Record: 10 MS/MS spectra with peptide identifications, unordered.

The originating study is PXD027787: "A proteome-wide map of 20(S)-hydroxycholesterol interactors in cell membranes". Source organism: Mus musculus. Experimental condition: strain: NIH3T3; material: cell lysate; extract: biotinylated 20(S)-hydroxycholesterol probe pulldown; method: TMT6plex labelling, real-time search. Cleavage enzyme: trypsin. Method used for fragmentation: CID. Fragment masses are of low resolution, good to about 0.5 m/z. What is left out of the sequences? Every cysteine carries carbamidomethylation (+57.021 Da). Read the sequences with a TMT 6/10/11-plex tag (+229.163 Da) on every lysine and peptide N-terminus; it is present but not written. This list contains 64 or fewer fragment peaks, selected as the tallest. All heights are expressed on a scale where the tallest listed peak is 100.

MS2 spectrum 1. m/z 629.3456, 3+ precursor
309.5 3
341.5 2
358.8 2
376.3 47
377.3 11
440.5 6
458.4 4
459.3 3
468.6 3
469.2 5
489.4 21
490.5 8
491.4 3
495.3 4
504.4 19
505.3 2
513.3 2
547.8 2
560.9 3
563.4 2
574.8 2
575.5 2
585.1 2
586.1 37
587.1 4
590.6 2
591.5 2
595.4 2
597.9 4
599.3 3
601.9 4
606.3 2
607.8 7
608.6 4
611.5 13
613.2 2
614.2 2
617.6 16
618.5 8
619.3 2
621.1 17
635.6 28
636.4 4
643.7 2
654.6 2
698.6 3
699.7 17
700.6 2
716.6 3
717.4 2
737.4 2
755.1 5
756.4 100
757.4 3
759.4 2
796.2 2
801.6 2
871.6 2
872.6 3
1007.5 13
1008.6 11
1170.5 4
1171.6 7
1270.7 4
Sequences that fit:
1. CVGENFAYVQIK: 99%
Modified residues: only the fixed ones | Calculated monoisotopic mass: 1885.0174 Da
Assigned peaks: y(4)(2+) = 358.8, y(1) = 376.3, y(1) iso1 = 377.3, y(5)(2+) = 440.5, y(2) = 489.4, y(2) iso1 = 490.5, b(7)-H2O(2+) = 495.3, b(7)(2+) = 504.4, b(8)(2+) = 586.1, y(3) = 617.6, y(3) iso1 = 618.5, b(9)(2+) = 635.6, y(4)-H2O = 698.6, y(10)(2+) or b(10)(2+) = 699.7, y(4) = 716.6, b(11)(2+) = 756.4, b(7) = 1007.5, b(7) iso1 = 1008.6, b(8) = 1170.5

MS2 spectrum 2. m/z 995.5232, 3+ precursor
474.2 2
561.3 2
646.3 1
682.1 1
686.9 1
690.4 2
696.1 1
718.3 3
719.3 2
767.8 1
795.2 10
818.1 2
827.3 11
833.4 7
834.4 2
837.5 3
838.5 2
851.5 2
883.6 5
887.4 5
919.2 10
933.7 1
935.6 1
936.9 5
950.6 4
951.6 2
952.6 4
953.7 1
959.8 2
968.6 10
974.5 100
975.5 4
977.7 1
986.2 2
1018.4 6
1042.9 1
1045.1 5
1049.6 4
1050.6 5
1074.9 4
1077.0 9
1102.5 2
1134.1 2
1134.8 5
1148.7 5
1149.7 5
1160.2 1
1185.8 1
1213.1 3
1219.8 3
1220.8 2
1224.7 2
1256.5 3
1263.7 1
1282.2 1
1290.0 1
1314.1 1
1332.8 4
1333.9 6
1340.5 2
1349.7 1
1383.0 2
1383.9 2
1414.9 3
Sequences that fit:
1. EDEDDKTVM(+15.99)DLAVVLFETATLR: 99%
Modified residues: oxidation on M9 | Calculated monoisotopic mass: 2983.5466 Da
Assigned peaks: b(2) = 474.2, b(4) = 718.3, y(19)(3+) = 795.2, b(10)(2+) = 827.3, b(5) = 833.4, b(5) iso1 = 834.4, y(7) = 837.5, b(11)(2+) = 883.6, b(12)(2+) = 919.2, y(8) = 950.6, y(8) iso1 = 951.6, b(13)(2+) = 968.6, y(9) = 1049.6, y(17)(2+) = 1077.0, y(10) = 1148.7, y(11) = 1219.8, y(11) iso1 = 1220.8, y(12) = 1332.8

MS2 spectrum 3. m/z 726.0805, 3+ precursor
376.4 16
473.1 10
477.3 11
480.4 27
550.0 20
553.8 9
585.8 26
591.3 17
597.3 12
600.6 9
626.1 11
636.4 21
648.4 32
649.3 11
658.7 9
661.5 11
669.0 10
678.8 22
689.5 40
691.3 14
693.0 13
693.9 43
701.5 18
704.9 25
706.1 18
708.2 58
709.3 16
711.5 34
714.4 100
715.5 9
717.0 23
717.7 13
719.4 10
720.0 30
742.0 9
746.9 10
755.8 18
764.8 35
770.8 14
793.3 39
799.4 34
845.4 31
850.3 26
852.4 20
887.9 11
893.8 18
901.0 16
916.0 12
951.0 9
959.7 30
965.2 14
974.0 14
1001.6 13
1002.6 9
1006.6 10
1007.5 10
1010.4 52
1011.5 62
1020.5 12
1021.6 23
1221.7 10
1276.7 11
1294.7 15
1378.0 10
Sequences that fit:
1. ATAYYPSSFPEKK: 99%
Modified residues: only the fixed ones | Calculated monoisotopic mass: 2175.2184 Da
Assigned peaks: y(1) = 376.4, b(3) = 473.1, y(4)(2+) = 480.4, y(6)(2+) = 597.3, b(4) = 636.4, y(8)(2+) = 689.5, prec-H2O(3+) = 720.0, y(9)(2+) = 770.8, b(5) = 799.4, y(10)(2+) = 852.4, y(11)(2+) = 887.9, b(12)(2+) = 901.0, y(4) = 959.7, y(8) = 1378.0

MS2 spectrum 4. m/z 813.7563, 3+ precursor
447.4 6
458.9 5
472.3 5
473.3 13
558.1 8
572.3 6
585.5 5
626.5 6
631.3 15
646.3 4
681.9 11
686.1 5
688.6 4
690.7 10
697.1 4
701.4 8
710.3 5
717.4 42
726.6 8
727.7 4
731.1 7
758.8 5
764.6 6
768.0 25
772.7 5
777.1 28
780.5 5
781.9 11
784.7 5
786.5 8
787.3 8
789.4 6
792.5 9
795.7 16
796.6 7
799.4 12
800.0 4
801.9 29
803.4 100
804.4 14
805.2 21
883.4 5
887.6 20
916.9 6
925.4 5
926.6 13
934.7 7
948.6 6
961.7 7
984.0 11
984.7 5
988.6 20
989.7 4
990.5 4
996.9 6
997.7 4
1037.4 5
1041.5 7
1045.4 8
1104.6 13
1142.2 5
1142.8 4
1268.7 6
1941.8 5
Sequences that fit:
1. NPSAM(+15.99)AVESFTATAPFVQIGR: 90%
Modified residues: oxidation on M5 | Calculated monoisotopic mass: 2438.2467 Da
Assigned peaks: y(4) = 473.3, b(10)-H2O(2+) = 631.3, b(11)-H2O(2+) = 681.9, b(11)(2+) = 690.7, y(6)-H2O = 701.4, b(12)-H2O(2+) = 717.4, b(12)(2+) = 726.6, b(13)-H2O(2+) = 768.0, b(13)(2+) = 777.1, a(6) = 789.4, b(6)-H2O or y(7)-NH3 = 799.4, y(8) = 887.6, b(16)(2+) = 934.7, b(17)(2+) = 984.0, y(9) = 988.6, y(9) iso1 = 989.7, b(8) = 1045.4, b(19)(2+) or a(9) = 1104.6

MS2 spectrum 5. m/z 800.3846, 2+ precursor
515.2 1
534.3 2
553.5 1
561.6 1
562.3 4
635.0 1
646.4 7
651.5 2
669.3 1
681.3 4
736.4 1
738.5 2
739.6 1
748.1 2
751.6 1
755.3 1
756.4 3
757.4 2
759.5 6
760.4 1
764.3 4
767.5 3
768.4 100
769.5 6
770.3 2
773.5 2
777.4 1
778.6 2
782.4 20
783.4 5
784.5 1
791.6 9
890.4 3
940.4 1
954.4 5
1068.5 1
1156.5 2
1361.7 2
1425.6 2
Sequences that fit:
1. TISDM(+15.99)FQNQDR: 90%
Modified residues: oxidation on M5 | Calculated monoisotopic mass: 1598.7562 Da
Assigned peaks: b(4) = 646.4, prec-H2O(2+) = 791.6, y(7) = 954.4, b(10) = 1425.6

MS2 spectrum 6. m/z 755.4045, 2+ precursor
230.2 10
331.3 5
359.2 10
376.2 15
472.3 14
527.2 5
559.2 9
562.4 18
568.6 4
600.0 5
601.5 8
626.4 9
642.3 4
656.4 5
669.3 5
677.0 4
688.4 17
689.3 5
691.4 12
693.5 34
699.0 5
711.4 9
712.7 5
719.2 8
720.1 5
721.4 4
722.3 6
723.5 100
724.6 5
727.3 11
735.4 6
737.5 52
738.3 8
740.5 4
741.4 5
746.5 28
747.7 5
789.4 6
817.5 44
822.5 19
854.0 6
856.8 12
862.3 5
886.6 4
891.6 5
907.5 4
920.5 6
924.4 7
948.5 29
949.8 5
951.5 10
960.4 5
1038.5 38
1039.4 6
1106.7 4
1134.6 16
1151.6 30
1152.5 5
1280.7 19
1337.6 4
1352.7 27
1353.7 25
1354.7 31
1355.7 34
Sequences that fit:
1. EISEEMWK: 99%
Modified residues: only the fixed ones | Calculated monoisotopic mass: 1508.7951 Da
Assigned peaks: a(1) = 331.3, b(1) = 359.2, y(1) = 376.2, b(2) = 472.3, y(2) = 562.4, b(4) = 688.4, b(4) iso1 = 689.3, y(3) = 693.5, prec-H2O(2+) = 746.5, a(5) = 789.4, b(5) = 817.5, y(4) = 822.5, a(6) = 920.5, b(6) = 948.5, y(5) = 951.5, y(6) = 1038.5, y(6) iso1 = 1039.4, a(7) = 1106.7, b(7) = 1134.6, y(7) = 1151.6, y(7) iso1 = 1152.5

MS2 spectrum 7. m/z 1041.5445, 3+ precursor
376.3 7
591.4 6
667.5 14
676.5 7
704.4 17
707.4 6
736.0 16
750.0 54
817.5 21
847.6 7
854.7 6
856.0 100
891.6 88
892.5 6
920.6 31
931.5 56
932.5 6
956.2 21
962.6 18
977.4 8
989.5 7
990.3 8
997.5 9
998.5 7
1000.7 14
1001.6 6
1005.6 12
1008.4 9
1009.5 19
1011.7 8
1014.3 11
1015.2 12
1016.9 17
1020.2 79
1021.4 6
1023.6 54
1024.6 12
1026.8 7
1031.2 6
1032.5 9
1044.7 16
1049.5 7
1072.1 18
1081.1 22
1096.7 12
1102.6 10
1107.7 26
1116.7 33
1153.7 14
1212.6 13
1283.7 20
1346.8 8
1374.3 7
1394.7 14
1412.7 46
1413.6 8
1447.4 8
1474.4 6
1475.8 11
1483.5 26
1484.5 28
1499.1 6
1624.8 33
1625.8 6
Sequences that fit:
1. GGSCLLNIPKPDEAYSAPSCGNK: 99%
Modified residues: only the fixed ones | Calculated monoisotopic mass: 3121.6145 Da
Assigned peaks: y(1) = 376.3, b(4) = 591.4, a(5) = 676.5, b(5) = 704.4, y(4) = 707.4, b(10)(2+) = 750.0, b(6) = 817.5, b(12)(2+) = 856.0, y(6) = 891.6, y(6) iso1 = 892.5, b(13)(2+) = 920.6, b(7) = 931.5, b(7) iso1 = 932.5, b(14)(2+) = 956.2, y(7) = 962.6, y(15)-H2O(2+) = 1031.2, y(8)-NH3 = 1032.5, b(8) = 1044.7, y(8) = 1049.5, b(16)-H2O(2+) = 1072.1, b(16)(2+) = 1081.1, y(16)(2+) = 1096.7, b(17)-H2O(2+) = 1107.7, b(17)(2+) = 1116.7, y(17)(2+) = 1153.7, y(9) = 1212.6, y(10) = 1283.7, y(20)(2+) = 1346.8, b(22)(2+) = 1374.3, y(11)-H2O = 1394.7, y(11) = 1412.7, y(11) iso1 = 1413.6, b(10) = 1499.1, y(13) = 1624.8, y(13) iso1 = 1625.8

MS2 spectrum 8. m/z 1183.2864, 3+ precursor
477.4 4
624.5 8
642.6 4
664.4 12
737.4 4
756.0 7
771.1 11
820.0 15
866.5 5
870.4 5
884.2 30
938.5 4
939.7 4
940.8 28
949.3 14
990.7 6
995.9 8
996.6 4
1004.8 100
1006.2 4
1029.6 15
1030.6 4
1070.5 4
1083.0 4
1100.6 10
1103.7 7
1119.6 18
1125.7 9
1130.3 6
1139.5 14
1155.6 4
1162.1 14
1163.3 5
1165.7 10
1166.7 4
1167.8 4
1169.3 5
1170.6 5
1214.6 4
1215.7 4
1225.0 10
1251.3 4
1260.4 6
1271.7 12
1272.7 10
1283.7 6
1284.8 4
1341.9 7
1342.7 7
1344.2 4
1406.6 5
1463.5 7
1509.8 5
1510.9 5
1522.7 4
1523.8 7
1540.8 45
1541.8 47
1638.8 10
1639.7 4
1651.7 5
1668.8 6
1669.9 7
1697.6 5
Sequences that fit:
1. RYDTEFQNLLEQLQPTAGNAYELFTK: 99%
Modified residues: only the fixed ones | Calculated monoisotopic mass: 3546.8400 Da
Assigned peaks: y(2) = 477.4, y(3) = 624.5, b(3) = 664.4, y(12)(2+) = 771.1, b(11)(2+) = 820.0, y(5) = 866.5, b(12)(2+) = 884.2, b(13)(2+) = 940.8, b(14)-H2O(2+) or b(14)-NH3(2+) = 995.9, b(14)(2+) = 1004.8, y(6) = 1029.6, y(6) iso1 = 1030.6, y(7) = 1100.6, b(16)(2+) = 1103.7, b(17)(2+) = 1139.5, y(8) = 1214.6, b(19)-H2O(2+) = 1215.7, b(19)(2+) = 1225.0, b(20)(2+) = 1260.4, y(9) = 1271.7, y(9) iso1 = 1272.7, b(8) = 1283.7, b(8) iso1 = 1284.8, b(21)(2+) = 1341.9, b(10) = 1509.8, b(10) iso1 = 1510.9, y(12)-H2O = 1522.7, y(12)-NH3 = 1523.8, y(12) = 1540.8, y(12) iso1 = 1541.8, b(11) = 1638.8, b(11) iso1 = 1639.7, y(13) = 1668.8, y(13) iso1 = 1669.9

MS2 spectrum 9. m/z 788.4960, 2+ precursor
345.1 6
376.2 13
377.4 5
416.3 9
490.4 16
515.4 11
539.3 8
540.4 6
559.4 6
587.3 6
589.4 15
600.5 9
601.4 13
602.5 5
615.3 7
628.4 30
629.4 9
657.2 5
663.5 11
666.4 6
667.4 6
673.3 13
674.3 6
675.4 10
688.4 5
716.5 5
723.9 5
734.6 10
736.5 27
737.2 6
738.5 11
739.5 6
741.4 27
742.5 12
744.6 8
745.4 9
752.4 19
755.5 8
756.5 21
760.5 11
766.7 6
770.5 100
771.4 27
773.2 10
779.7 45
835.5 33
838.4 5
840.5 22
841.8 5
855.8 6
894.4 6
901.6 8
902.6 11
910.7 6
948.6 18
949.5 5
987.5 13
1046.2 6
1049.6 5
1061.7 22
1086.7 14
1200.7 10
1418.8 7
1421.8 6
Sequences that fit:
1. DAVLLVFVNK: 99%
Modified residues: only the fixed ones | Calculated monoisotopic mass: 1574.9802 Da
Assigned peaks: b(1) = 345.1, y(1) = 376.2, b(2) = 416.3, y(2) = 490.4, b(3) = 515.4, y(3) = 589.4, a(4) = 600.5, b(4) = 628.4, b(4) iso1 = 629.4, y(4) = 736.5, b(5) = 741.4, b(5) iso1 = 742.5, prec-H2O(2+) = 779.7, y(5) = 835.5, b(6) = 840.5, y(6) = 948.6, y(6) iso1 = 949.5, b(7) = 987.5, y(7) = 1061.7, b(8) = 1086.7, b(9) = 1200.7

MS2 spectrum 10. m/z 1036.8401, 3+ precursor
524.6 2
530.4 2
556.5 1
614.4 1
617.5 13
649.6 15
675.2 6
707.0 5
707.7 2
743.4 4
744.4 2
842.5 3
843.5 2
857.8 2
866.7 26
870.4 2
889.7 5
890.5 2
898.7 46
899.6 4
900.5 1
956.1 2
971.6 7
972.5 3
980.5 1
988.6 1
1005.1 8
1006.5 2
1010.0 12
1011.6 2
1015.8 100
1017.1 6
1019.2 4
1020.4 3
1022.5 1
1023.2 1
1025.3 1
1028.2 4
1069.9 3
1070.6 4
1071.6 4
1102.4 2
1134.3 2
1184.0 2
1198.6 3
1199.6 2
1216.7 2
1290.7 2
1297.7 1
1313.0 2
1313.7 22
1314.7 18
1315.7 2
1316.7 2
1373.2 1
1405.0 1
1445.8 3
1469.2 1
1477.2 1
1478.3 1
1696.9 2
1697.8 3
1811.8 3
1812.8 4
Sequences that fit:
1. ALAEEVEVQDGPNDDGEMFM(+15.99)RPGK: 85%
2. ALAEEVEVQDGPNDDGEM(+15.99)FMRPGK: 10%
The peaks do not settle the modification site.
Modified residues: oxidation on M20 | Calculated monoisotopic mass: 3107.4945 Da
Assigned peaks under the best match: y(3) = 530.4, b(4) = 614.4, y(9)(2+) = 649.6, y(10)(2+) = 707.0, b(5) = 743.4, b(5) iso1 = 744.4, b(6) = 842.5, b(6) iso1 = 843.5, y(14)(2+) = 898.7, b(7) = 971.6, b(7) iso1 = 972.5, b(8) = 1070.6, y(18)(2+) = 1134.3, b(9) = 1198.6, b(9) iso1 = 1199.6, b(10) = 1313.7, b(10) iso1 = 1314.7, b(15) = 1811.8, b(15) iso1 = 1812.8